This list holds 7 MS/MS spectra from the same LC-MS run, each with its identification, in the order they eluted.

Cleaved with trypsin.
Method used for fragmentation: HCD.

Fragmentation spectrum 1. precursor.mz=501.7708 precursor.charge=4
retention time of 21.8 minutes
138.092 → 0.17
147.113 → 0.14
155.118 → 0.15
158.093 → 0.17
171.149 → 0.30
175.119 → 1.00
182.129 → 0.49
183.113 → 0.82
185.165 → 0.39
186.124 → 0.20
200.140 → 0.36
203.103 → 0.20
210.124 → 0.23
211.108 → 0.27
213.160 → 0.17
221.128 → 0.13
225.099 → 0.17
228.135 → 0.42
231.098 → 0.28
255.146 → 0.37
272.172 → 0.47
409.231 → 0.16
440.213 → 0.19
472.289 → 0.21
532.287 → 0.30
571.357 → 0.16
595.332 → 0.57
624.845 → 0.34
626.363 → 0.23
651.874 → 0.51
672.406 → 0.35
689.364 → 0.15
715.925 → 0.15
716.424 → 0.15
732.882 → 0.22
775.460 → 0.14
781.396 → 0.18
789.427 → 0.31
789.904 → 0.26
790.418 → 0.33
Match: VQVVNSEGKSVFNGEVRR
ID confidence: very likely, 90%
Residues whose order the peaks leave open: V1-Q2, G8-K9, S10-R17
Fragment annotation: y1 (175.119), b2 (228.135), a2 (200.140), y11++ (624.845), y9++ (532.287), b2-NH3 (211.108), y14++ (789.904), b2-H2O (210.124), y13++ (732.882), y14-NH3++ (781.396), y1-NH3 (158.093), y12++ (689.364)

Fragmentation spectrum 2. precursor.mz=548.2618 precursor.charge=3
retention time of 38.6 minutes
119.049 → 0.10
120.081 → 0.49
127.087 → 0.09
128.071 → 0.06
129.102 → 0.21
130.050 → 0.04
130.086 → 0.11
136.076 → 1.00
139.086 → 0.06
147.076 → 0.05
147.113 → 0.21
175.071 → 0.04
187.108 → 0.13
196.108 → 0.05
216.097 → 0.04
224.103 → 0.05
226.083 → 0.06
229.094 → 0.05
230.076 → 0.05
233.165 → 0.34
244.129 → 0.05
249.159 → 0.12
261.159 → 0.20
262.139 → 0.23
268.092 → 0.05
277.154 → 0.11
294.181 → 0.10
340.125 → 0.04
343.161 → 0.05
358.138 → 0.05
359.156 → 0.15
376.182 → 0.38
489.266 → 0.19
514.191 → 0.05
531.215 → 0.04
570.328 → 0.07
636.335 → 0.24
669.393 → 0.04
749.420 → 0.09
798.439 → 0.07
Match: SSQNNEAYLFINDK
ID confidence: near certain, 99%
Residues whose order the peaks leave open: Q3-N5, E6-Y8
Fragment annotation: imm Y (136.076), imm F (120.081), y3 (376.182), int. LF-CO (233.165), y5 (636.335), y2 (262.139), y1 (147.113), y1-H2O (129.102), int. LF (261.159), y4 (489.266), y3-NH3 (359.156), int. YL-CO (249.159), y1-NH3 (130.086), int. YL (277.154), y6 (749.420), a2 (147.076), y2-H2O (244.129), int. NNE (358.138), int. NN (229.094), int. IND (343.161), int. ND (230.076), b5-NH3 (514.191), int. NNE-H2O (340.125), int. SQ (216.097), b5 (531.215), b2 (175.071)

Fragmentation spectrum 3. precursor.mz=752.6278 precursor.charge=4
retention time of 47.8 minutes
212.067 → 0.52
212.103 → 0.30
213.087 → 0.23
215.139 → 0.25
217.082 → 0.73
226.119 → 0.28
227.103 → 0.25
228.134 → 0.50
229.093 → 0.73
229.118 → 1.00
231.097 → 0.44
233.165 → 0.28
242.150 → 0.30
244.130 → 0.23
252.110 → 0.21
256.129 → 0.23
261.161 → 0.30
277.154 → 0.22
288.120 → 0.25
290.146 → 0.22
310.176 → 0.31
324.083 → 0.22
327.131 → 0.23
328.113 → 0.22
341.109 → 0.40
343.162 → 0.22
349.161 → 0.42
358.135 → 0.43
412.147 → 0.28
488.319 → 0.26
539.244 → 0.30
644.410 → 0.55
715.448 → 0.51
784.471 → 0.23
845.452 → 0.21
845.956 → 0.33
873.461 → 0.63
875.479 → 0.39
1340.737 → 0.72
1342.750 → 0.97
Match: VESEAGLTETWNPNHPELKC(+57.02)AGVSLIR
ID confidence: very likely, 90%
Residues whose order the peaks leave open: V1-E2, S3-N12, P13-H15, P16-K19, G22-V23, S24-R27
Fragment annotation: b2 (229.118), y12 (1342.750), y6 (644.410), y7 (715.448), int. AGV (228.134), int. PNH (349.161), y8 (875.479), y15++ (845.956), int. AGL (242.150), int. GVS-H2O (226.119), y4 (488.319), int. SEA (288.120), int. GVS (244.130)

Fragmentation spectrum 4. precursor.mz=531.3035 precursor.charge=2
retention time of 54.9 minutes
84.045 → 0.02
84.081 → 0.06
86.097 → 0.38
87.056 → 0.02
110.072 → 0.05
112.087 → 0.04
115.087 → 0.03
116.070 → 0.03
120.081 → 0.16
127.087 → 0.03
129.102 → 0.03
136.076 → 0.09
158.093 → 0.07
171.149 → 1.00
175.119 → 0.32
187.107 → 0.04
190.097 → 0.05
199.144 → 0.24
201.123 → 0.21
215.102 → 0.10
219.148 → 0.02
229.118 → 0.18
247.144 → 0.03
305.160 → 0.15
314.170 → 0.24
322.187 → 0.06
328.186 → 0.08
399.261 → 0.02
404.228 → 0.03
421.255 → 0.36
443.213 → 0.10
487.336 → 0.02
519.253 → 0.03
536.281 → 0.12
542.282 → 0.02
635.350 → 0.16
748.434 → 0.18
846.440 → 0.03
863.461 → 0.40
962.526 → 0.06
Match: VVDIVDVFR
ID confidence: near certain, 99%
Residues whose order the peaks leave open: none
Fragment annotation: a2 (171.149), y7 (863.461), imm L/I (86.097), y3 (421.255), y1 (175.119), b3 (314.170), b2 (199.144), int. DI-CO (201.123), y6 (748.434), int. DI (229.118), y5 (635.350), imm F (120.081), y2-NH3 (305.160), y4 (536.281), int. DIVD (443.213), int. VD (215.102), int. VDI (328.186), y1-NH3 (158.093), y8 (962.526), y2 (322.187), imm R-NH3 (112.087), int. VD-CO (187.107), y4-NH3 (519.253), y3-NH3 (404.228), int. VF (247.144), y7-NH3 (846.440), int. VF-CO (219.148)

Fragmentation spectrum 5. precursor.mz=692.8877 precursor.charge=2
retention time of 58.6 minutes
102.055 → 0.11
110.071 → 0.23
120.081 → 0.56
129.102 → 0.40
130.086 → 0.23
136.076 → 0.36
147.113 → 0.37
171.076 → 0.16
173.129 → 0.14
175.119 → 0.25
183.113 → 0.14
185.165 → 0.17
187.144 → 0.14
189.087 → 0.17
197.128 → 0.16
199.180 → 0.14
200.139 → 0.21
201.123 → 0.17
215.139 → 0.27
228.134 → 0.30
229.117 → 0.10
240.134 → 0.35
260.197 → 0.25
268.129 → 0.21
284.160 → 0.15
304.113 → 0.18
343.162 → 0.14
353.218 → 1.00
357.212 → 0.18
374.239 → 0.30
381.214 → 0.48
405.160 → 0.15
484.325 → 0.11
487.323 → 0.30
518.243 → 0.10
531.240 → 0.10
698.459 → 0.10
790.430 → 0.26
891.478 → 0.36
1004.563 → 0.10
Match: (-17.03)-QGVILTSTDLNIK
ID confidence: near certain, 99%
Residues whose order the peaks leave open: Q1-V3, S7-D9
Fragment annotation: a4 (353.218), b4 (381.214), y1-H2O (129.102), y1 (147.113), y8 (891.478), a3 (240.134), y3 (374.239), y4 (487.323), y7 (790.430), y2 (260.197), y1-NH3 (130.086), b3 (268.129), int. STD (304.113), y3-NH3 (357.212), int. TSTD (405.160), int. DLN (343.162), y9 (1004.563)

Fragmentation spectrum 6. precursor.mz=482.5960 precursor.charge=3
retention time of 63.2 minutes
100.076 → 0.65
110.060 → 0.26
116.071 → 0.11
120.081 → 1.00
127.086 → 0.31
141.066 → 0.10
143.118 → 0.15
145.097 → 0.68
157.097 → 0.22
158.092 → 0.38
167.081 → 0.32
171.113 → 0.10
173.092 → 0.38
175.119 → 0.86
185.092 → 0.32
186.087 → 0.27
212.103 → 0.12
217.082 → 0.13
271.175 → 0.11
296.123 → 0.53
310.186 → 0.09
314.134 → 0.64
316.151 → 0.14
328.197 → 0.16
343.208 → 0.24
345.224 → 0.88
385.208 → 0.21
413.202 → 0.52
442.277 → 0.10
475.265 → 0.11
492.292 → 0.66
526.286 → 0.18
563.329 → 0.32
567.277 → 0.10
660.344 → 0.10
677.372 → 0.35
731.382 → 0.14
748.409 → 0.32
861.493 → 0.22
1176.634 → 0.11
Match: ATPSEVLANAFGLR
ID confidence: near certain, 99%
Residues whose order the peaks leave open: A1-T2, S4-V6, G12-L13
Fragment annotation: imm F (120.081), y3 (345.224), y1 (175.119), a2 (145.097), y4 (492.292), int. PSE (314.134), int. PSE-H2O (296.123), int. PSEV (413.202), y1-NH3 (158.092), b2 (173.092), y6 (677.372), y5 (563.329), y7 (748.409), int. PS-H2O (167.081), int. PS (185.092), int. AN (186.087), y8 (861.493), int. PS-CO (157.097), int. PSEVL (526.286), y3-NH3 (328.197), int. GL-CO (143.118), y7-NH3 (731.382), int. SEV (316.151), int. SE (217.082), y4-NH3 (475.265), y2-NH3 (271.175), y11 (1176.634), b6-H2O (567.277), y6-NH3 (660.344), int. GL (171.113)

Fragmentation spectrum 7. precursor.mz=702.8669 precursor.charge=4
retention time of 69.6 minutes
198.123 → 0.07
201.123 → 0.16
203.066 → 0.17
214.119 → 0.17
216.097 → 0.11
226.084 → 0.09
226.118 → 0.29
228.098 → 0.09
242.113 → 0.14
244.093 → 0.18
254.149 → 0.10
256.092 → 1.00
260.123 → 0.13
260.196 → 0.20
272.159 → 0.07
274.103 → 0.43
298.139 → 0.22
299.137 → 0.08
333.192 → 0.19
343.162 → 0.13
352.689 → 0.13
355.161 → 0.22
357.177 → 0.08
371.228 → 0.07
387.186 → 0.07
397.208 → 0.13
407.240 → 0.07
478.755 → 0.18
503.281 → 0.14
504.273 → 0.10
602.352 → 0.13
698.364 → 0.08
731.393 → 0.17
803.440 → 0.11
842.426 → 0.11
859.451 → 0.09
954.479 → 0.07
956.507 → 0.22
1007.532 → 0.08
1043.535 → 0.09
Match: DSAISATPAEVLGHVFGLSPQEVNELK
ID confidence: very likely, 90%
Residues whose order the peaks leave open: D1-S2, S5-L18, N24-E25, L26-K27
Fragment annotation: b3-H2O (256.092), b3 (274.103), int. PQ (226.118), int. PAE (298.139), int. PQE (355.161), y8 (956.507), y2 (260.196), y8++ (478.755), int. NE (244.093), b2 (203.066), y6 (731.393), int. VN (214.119), int. IS (201.123), y4 (503.281), int. SAT-H2O (242.113), int. SAT (260.123), int. EVN (343.162), y5 (602.352), int. PAEV (397.208), y7-NH3 (842.426), int. NE-CO (216.097), int. SAI-H2O (254.149), int. NE-H2O (226.084), y7 (859.451), y9 (1043.535), prec-H2O++++ (698.364), int. QEV (357.177), y3-H2O (371.228), int. VLGH (407.240), int. PQ-CO (198.123), b4 (387.186), int. SAI (272.159)